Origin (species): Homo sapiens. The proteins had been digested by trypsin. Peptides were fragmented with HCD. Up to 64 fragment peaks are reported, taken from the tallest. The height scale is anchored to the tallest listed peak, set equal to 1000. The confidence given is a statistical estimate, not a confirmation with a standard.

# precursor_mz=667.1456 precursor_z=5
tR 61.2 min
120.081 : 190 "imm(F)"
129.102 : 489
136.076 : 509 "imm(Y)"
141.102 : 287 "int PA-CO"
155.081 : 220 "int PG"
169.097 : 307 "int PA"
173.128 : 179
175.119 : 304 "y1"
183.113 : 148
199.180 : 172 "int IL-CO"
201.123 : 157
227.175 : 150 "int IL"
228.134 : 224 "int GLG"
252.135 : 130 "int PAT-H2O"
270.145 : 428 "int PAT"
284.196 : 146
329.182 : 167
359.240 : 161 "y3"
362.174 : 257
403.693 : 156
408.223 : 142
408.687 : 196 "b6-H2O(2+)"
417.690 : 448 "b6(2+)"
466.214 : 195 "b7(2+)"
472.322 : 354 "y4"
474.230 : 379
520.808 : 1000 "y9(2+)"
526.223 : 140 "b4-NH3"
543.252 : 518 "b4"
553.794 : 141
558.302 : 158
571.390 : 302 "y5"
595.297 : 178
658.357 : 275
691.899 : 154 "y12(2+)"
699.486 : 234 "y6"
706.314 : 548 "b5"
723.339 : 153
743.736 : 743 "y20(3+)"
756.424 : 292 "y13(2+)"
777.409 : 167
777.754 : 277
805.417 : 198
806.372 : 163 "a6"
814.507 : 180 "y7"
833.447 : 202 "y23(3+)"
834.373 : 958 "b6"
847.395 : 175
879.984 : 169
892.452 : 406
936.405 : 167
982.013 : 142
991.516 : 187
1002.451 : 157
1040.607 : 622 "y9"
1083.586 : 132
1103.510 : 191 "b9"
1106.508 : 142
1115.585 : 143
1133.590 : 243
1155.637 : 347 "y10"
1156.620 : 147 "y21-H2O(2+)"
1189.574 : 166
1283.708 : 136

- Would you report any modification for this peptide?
  Yes, it carries oxidation on M14.

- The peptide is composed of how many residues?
  29 residues long.

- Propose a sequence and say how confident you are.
  QREEYQPATPGLGM(ox)FVEVKDPEDKVILAR
How sure: 99%

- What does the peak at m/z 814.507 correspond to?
  At m/z 814.507: y7, corresponding to the last 7 residues (DKVILAR), charge 1+.

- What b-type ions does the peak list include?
  b4, b5, b6, b7 and b9.

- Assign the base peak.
  m/z 520.808 corresponds to y9(2+), i.e. the last 9 residues (PEDKVILAR), charge 2+.